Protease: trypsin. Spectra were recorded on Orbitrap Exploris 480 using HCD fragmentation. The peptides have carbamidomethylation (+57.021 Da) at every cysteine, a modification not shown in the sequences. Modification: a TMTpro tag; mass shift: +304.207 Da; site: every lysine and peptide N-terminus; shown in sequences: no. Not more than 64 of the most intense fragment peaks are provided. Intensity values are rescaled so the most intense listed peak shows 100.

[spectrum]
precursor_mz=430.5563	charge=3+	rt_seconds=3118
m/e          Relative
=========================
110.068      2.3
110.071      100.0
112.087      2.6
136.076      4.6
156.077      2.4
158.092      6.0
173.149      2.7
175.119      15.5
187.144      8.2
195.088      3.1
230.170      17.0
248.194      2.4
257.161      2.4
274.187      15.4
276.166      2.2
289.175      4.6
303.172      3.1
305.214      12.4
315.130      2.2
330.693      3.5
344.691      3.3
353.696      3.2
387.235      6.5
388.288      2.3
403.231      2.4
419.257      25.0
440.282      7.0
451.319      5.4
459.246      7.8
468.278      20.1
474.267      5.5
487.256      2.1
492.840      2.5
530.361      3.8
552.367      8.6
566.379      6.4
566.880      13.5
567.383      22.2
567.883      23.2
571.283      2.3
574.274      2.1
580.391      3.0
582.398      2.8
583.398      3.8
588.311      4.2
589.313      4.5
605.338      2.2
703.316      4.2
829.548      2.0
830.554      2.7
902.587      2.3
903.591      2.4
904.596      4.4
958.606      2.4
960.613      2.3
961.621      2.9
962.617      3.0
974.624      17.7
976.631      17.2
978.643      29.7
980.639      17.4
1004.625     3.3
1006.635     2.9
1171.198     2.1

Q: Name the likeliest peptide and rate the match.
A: NPAEDHFR
How sure: confident

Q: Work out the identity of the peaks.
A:
| m/z | ion |
|---|---|
| 110.071 | imm. H |
| 112.087 | imm. R-NH3 |
| 158.092 | y1-NH3 |
| 175.119 | y1 |
| 305.214 | tag ion |
| 419.257 | b1 |
| 459.246 | y3 |
| 574.274 | y4 |
| 703.316 | y5 |

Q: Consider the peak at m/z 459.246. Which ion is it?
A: Peak m/z 459.246 -> y3: the last 3 residues (HFR), charge 1+.